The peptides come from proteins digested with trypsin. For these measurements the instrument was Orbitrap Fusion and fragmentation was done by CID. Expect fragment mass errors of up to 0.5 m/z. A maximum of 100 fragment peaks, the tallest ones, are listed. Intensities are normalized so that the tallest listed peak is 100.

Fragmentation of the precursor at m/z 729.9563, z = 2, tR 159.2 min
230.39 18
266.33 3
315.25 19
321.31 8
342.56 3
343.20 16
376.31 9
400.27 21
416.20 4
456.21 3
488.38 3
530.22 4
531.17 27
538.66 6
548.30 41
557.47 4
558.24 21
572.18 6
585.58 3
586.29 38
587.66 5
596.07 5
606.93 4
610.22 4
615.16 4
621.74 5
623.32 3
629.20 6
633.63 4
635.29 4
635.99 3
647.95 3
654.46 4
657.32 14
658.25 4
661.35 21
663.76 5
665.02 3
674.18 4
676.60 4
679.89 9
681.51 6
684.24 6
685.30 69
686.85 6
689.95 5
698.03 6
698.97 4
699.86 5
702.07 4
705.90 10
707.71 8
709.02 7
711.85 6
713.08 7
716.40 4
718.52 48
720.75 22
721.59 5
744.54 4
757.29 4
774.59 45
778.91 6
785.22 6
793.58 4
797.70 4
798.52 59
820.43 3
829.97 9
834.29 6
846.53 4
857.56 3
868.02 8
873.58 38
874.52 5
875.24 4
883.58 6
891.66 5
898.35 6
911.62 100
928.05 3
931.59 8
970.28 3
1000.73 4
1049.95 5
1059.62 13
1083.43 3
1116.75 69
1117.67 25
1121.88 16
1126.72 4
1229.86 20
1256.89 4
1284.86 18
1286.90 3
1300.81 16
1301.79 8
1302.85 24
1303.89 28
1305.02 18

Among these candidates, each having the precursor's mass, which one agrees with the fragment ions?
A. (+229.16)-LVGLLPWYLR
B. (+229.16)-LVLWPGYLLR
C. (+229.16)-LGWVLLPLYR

The answer is C. How many b and y ions does each candidate match? 3 for A, 5 for B and 15 for C.

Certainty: very strong, 99%
Explained peaks:
315.25	a_1
321.31	y_2-NH3
343.20	b_1
400.27	b_2
531.17	y_4-NH3
548.30	y_4
558.24	a_3
586.29	b_3
657.32	a_4
661.35	y_5
685.30	b_4
720.75	parent-H2O++
774.59	y_6
798.52	b_5
873.58	y_7
874.52	y_7 iso1
911.62	b_6
1059.62	y_8
1116.75	y_9
1117.67	y_9 iso1
1121.88	b_8
1284.86	b_9